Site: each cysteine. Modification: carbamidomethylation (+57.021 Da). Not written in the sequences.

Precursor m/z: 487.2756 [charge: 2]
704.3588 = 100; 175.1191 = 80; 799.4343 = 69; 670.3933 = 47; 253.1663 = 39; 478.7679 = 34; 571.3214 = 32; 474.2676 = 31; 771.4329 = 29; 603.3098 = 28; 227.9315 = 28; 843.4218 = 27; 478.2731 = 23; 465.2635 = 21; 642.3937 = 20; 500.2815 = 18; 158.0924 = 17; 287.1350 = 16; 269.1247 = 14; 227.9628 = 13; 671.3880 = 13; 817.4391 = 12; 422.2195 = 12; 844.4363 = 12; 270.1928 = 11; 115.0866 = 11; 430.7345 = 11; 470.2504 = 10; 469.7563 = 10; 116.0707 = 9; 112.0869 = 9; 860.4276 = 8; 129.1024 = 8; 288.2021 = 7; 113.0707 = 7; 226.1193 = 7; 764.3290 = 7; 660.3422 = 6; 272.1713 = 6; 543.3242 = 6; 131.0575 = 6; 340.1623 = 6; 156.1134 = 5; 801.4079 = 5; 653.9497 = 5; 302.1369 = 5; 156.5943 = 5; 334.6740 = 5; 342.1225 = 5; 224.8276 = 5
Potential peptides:
#1 LRTEAVER - 0.99
Elemental formula: C40H72N14O14 | Precursor mass error: +1.4 ppm | Bond coverage: 7 of 7 | Organism: Mus musculus | Observed mass: 972.537 Da
Peak labels: y6 = 704.3588; y1 = 175.1191; b7 = 799.4343; b6 = 670.3933; b2-17 = 253.1663; b5 = 571.3214; y4 = 474.2676; a7 = 771.4329; y5 = 603.3098; prec-18^2 = 478.2731; a6 = 642.3937; b4 = 500.2815; y1-17 = 158.0924; y2-17 = 287.1350; y7-17^2 = 422.2195; b2 = 270.1928; y7^2 = 430.7345; R-17 immonium = 112.0869; a5 = 543.3242; int TEA = 302.1369

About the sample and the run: Organisms in this study: Mus musculus and Heterocephalus glaber. Proteins were proteolysed with trypsin. Instrument: Orbitrap Exploris 480, HCD.